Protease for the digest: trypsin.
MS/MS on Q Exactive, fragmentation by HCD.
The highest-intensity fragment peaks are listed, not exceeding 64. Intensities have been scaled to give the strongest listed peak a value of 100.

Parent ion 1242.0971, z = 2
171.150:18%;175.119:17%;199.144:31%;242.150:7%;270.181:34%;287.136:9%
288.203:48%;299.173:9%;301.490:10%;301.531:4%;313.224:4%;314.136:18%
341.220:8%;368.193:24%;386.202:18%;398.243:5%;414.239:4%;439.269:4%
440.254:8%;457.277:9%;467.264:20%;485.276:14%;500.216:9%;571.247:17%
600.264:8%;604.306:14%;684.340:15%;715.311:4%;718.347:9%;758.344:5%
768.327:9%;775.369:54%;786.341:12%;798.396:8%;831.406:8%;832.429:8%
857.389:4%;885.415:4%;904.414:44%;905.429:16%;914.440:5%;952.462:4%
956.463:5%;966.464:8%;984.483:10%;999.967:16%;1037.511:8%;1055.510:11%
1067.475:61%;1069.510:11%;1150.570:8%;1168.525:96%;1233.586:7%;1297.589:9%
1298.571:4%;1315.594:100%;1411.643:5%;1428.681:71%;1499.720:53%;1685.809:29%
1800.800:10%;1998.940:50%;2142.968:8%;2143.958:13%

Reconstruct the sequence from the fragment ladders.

Precursor m/z = 1242.0971, charge = 2+, neutral mass = 2482.180 Da.

y-ion ladder, read starting at the C-terminus, from H2O plus a proton (19.018):
y1 175.119: +156.101 = R
y2 288.203: +113.084 = L/I
y? 604.306: +316.103 = a gap, not read here
y? 718.347: +114.041 = N
y? 775.369: +57.022 = G
y? 904.414: +129.045 = E
y? 1067.475: +163.061 = Y
y? 1168.525: +101.050 = T
y? 1315.594: +147.069 = F
y? 1428.681: +113.087 = L/I
y? 1499.720: +71.039 = A
y? 1685.809: +186.089 = W
y? 1998.940: +313.131 = a gap, not read here
What remains between the final y ion and the whole peptide (MH+)? 484.25 = a gap, not read here

b series, N-terminal residue first, counted from a proton (1.007):
b2 199.144: +198.137 = perhaps V + V
b3 270.181: +71.037 = A
b4 341.220: +71.039 = A
b5 398.243: +57.023 = G
b6 485.276: +87.033 = S
b? 798.396: +313.120 = a gap, not read here
b? 984.483: +186.087 = W
b? 1055.510: +71.027 = A

Putting the steps together: [198.137]AAGS[313.120]WALFTYEGN[316.103]LR. This is not a full sequence. I and L are not distinguished.

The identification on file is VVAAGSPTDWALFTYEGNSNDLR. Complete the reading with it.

198.137: VV, 198.137 by calculation
313.120: PTD, 313.127 by calculation
316.103: SND, 316.102 by calculation
Calculated mass 2482.176 Da; observed 2482.180 Da.

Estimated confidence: confident, 99%
Annotation: 175.119: y1+, 288.203: y2+, 604.306: y5+, 718.347: y6+, 775.369: y7+, 904.414: y8+, 1067.475: y9+, 1168.525: y10+, 1315.594: y11+, 1428.681: y12+, 1499.720: y13+, 1685.809: y14+, 1800.800: y15+, 1998.940: y17+, 999.967: y17++, 2142.968: y19+, 199.144: b2+, 270.181: b3+, 341.220: b4+, 398.243: b5+, 485.276: b6+, 798.396: b9+, 984.483: b10+, 1055.510: b11+, 386.202: y3-NH3+, 758.344: y7-NH3+, 1297.589: y11-H2O+, 1298.571: y11-NH3+, 1411.643: y12-NH3+, 467.264: b6-H2O+, 966.464: b10-H2O+, 1037.511: b11-H2O+, 171.150: a2+, 313.224: a4+, 457.277: a6+, 1233.586: p-NH3++, 242.150: internal VAA, 287.136: internal AAGS, 299.173: internal VAAG, 314.136: internal PTD, 500.216: internal PTDW, 684.340: internal PTDWAL, 2143.958: y19+ 13C